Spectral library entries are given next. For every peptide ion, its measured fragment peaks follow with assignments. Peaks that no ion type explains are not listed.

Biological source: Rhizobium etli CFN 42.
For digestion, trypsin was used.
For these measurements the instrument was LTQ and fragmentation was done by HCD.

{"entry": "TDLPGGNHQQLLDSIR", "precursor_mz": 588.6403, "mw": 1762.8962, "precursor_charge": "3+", "mz": [717.877, 217.082, 669.351, 709.365, 478.921, 242.150, 375.236, 844.490, 972.549, 189.087, 490.263, 175.119, 603.348, 774.419, 716.432, 463.206, 330.167, 555.308, 660.839, 1109.610, 708.873, 325.188, 591.264], "intensity": [100.0, 33.6, 19.0, 17.3, 16.6, 12.3, 12.2, 9.1, 8.6, 8.4, 8.1, 8.1, 7.9, 7.7, 7.1, 5.5, 5.2, 4.3, 4.1, 4.0, 4.0, 4.0, 3.9], "label": ["y13(2+)", "b2", "y12(2+)", "y13-17(2+)", "y13(3+)", "internal QL", "y3", "y7", "y8", "a2", "y4", "y1", "y5", "y14(2+)", "y6", "internal PGGNH", "b3", "y9(2+)", "y12-17(2+)", "y9", "y13-18(2+)", "internal LPGG", "internal PGGNHQ"]}
Confidence: 99%